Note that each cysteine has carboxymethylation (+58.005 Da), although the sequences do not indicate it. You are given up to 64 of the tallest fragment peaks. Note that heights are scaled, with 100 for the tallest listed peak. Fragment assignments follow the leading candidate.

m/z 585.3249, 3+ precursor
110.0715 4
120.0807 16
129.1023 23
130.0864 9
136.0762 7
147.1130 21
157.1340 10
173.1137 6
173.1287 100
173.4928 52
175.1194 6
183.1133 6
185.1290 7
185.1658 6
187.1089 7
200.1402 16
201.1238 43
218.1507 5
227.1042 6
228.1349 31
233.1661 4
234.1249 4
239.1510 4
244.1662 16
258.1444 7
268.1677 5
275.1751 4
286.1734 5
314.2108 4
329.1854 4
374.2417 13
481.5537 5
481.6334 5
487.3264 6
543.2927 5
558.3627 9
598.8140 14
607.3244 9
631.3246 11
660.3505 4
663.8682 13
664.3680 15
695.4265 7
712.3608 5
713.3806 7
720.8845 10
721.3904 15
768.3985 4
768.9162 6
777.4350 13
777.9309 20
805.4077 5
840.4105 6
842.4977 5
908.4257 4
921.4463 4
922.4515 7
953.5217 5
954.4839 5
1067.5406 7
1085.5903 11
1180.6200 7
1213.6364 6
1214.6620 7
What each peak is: {"147.11": "y(1) +K", "275.18": "y(2) +Q", "374.24": "y(3) +V", "487.33": "y(4) +I", "244.17": "y(4)++", "558.36": "y(5) +A", "695.43": "y(6) +H", "842.50": "y(7) +F", "1085.59": "y(9) +DQ", "543.29": "y(9)++", "1213.64": "y(10) +Q", "607.32": "y(10)++", "663.87": "y(11)++ +I", "720.88": "y(12)++ +N", "777.44": "y(13)++ +I", "201.12": "b(2) +TV", "314.21": "b(3) +I", "598.81": "b(10)++", "129.10": "y(1)-H2O", "130.09": "y(1)-NH3", "258.14": "y(2)-NH3", "953.52": "y(8)-NH3", "712.36": "y(12)-NH3++", "768.92": "y(13)-NH3++", "183.11": "b(2)-H2O", "173.13": "a(2)", "157.13": "internal AI-CO", "185.13": "internal AI", "200.14": "internal IN-CO", "228.13": "internal IN", "110.07": "imm. H", "120.08": "imm. F", "664.37": "y(11)++ isotope", "721.39": "y(12)++ isotope", "777.93": "y(13)++ isotope"}
What it could be:
* TVINIQDQFHAIVQK, confident, 99%
Explained intensity: 71%; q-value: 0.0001; Source protein: Ankyrin repeat domain-containing protein 26 (ANKRD26, Q9UPS8); Position in protein: 1163-1177; Protein's organism: Homo sapiens

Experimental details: The sample was taken from Homo sapiens. The sample: material: immortalized podocytes, streptavidin pulldown; treatment: BioID bait Cdc42; genotype: wild type. Digestion of the proteins employed trypsin. Spectra were acquired on Orbitrap Fusion.